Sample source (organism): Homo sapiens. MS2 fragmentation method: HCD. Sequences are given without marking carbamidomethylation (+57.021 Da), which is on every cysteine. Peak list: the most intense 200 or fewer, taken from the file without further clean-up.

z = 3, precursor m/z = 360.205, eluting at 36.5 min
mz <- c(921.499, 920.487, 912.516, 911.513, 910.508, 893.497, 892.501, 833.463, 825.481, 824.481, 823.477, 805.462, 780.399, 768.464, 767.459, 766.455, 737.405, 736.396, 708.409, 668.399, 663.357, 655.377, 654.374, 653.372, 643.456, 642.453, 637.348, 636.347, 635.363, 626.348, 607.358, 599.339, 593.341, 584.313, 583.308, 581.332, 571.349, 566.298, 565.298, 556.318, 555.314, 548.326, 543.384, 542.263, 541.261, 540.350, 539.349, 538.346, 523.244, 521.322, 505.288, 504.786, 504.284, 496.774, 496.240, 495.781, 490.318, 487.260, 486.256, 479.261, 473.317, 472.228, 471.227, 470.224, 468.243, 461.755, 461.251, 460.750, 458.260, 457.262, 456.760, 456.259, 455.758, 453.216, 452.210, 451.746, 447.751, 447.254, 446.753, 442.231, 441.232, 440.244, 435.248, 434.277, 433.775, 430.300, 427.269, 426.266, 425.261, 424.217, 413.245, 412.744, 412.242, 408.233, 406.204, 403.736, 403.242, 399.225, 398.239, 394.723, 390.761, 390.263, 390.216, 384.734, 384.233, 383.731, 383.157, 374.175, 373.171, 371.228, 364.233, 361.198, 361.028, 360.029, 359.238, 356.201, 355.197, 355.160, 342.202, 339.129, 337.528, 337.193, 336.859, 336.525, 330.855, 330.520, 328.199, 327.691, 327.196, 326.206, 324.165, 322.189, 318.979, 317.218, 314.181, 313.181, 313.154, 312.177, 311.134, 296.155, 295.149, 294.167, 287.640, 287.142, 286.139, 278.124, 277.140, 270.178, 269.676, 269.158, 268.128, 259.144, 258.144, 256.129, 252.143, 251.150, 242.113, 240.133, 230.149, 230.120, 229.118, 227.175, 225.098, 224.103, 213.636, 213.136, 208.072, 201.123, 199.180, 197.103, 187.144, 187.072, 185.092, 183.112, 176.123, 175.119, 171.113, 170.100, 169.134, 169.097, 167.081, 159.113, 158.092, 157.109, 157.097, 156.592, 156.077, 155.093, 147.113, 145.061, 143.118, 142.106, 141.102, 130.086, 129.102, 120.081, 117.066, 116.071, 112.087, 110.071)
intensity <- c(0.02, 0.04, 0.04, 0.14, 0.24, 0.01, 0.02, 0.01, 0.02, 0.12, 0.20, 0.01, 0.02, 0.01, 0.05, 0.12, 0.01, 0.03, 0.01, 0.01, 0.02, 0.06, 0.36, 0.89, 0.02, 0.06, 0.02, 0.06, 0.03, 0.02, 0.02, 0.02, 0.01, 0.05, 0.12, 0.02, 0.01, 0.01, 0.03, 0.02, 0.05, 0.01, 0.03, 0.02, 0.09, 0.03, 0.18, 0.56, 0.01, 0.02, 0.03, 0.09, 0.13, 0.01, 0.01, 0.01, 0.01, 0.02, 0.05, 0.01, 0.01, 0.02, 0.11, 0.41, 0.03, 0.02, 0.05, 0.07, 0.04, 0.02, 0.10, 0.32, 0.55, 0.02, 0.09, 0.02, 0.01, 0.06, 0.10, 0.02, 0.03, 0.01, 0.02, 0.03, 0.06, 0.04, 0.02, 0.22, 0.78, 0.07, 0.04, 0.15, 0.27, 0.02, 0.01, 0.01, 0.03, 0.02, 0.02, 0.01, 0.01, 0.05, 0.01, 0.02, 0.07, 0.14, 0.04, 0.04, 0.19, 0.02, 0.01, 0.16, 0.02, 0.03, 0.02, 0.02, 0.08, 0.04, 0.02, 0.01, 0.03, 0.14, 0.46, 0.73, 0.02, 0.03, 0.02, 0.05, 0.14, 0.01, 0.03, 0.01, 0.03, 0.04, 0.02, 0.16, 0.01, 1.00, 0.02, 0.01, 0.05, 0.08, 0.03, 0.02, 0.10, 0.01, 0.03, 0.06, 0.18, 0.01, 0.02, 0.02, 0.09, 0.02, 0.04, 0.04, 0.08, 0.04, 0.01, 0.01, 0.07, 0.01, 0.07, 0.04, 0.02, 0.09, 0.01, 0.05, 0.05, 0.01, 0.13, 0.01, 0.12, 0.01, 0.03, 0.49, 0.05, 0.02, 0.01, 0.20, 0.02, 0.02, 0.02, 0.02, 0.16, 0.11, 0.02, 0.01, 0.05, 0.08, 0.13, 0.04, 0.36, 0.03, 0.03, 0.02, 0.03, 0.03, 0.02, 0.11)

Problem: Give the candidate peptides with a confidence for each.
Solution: APSGLDLLHR
Estimated probability: 0.99
Not ruled out: none

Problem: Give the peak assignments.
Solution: 312.177 (y2+), 653.372 (y5+), 425.261 (y3+), 336.525 (y9+++), 538.346 (y4+), 455.758 (y8++), 175.119 (y1+), 336.859 (y9+++ isotope), 470.224 (internal PSGLD), 654.374 (y5+ isotope), 141.102 (a2+), 456.259 (y8++ isotope), 412.242 (y7++), 910.508 (y8+), 426.266 (y3+ isotope), 823.477 (y7+), 169.097 (b2+), 373.171 (internal SGLD), 539.349 (y4+ isotope), 269.676 (y4++), 313.181 (y2+ isotope), 157.097 (internal PS-CO), 412.744 (y7++ isotope), 383.731 (y6++), 337.193 (y9+++ 2nd isotope), 911.513 (y8+ isotope), 143.118 (internal GL-CO), 504.284 (y9++), 185.092 (internal PS), 824.481 (y7+ isotope), 583.308 (internal PSGLDL), 766.455 (y6+), 110.071 (immonium H), 471.227 (internal PSGLD isotope), 156.592 (y2++), 456.760 (y8++ 2nd isotope), 446.753 (y8-H2O++), 286.139 (internal GLD), 504.786 (y9++ isotope), 213.136 (y3++), 541.261 (b6+), 258.144 (internal SGL), 355.197 (internal PSGL), 242.113 (internal PSG), 294.167 (y2-H2O+), 145.061 (internal SG), 229.118 (internal LD), 384.233 (y6++ isotope), 270.178 (y4++ isotope), 447.254 (y8-H2O++ isotope), 655.377 (y5+ 2nd isotope), 636.347 (y5-NH3+), 295.149 (y2-NH3+), 201.123 (internal LD-CO), 767.459 (y6+ isotope), 199.180 (internal LL-CO), 584.313 (internal PSGLDL isotope), 171.113 (internal GL), 224.103 (internal PSG-H2O), 240.133 (internal SGL-H2O), 374.175 (internal SGLD isotope), 413.245 (y7++ 2nd isotope), 142.106 (a2+ isotope), 912.516 (y8+ 2nd isotope), 251.150 (internal LH), 176.123 (y1+ isotope), 337.528 (y9+++ 3rd isotope), 117.066 (internal SG-CO), 505.288 (y9++ 2nd isotope), 540.350 (y4+ 2nd isotope), 635.363 (y5-H2O+), 472.228 (internal PSGLD 2nd isotope), 213.636 (y3++ isotope), 542.263 (b6+ isotope), 408.233 (y3-NH3+), 825.481 (y7+ 2nd isotope), 399.225 (internal GLDL), 457.262 (y8++ 3rd isotope), 167.081 (internal PS-H2O), 384.734 (y6++ 2nd isotope), 170.100 (b2+ isotope), 158.092 (y1-NH3+), 521.322 (y4-NH3+), 157.109 (y1-H2O+), 427.269 (y3+ 2nd isotope), 342.202 (internal LDL), 356.201 (internal PSGL isotope), 112.087 (immonium R-NH3), 314.181 (y2+ 2nd isotope), 892.501 (y8-H2O+), 287.142 (internal GLD isotope), 256.129 (b3+), 637.348 (y5-NH3+ isotope), 768.464 (y6+ 2nd isotope), 230.120 (internal LD isotope), 227.175 (internal LL), 893.497 (y8-H2O+ isotope), 479.261 (internal DLLH), 447.751 (y8-H2O++ 2nd isotope), 296.155 (y2-NH3+ isotope), 364.233 (internal LLH), 805.462 (y7-H2O+)